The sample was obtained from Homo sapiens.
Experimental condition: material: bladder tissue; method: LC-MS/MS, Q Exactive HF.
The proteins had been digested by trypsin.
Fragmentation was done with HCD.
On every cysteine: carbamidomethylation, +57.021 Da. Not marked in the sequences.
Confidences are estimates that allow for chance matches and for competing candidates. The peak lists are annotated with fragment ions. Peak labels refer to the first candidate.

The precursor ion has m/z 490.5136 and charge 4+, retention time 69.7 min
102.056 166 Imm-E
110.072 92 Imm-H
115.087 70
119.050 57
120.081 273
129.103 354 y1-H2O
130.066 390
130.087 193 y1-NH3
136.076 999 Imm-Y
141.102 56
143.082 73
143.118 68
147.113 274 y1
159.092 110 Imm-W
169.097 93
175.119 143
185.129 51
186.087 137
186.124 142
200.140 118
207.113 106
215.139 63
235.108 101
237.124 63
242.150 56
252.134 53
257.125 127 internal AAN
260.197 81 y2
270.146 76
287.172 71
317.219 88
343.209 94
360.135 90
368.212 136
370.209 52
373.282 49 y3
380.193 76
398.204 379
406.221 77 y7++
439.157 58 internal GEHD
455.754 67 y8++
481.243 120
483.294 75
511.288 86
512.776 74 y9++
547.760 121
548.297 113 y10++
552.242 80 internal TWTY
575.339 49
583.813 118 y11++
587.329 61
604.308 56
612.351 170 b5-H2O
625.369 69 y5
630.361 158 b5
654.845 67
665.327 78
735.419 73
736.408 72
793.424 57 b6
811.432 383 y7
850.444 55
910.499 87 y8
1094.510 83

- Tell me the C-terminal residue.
  Lysine, i.e. K.

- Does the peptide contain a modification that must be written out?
  No, nothing to report.

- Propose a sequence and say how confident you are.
  KLTWTYAANVGEHDLLK
Match probability: 0.99

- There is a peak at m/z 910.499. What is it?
  m/z 910.499 is y8: the last 8 residues (VGEHDLLK), charge 1+.

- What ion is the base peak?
  m/z 136.076 is due to Imm-Y, that is, the immonium ion of tyrosine.

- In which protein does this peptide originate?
  Intermembrane lipid transfer protein VPS13C (VPS13C, Q709C8), residues 3019 to 3035.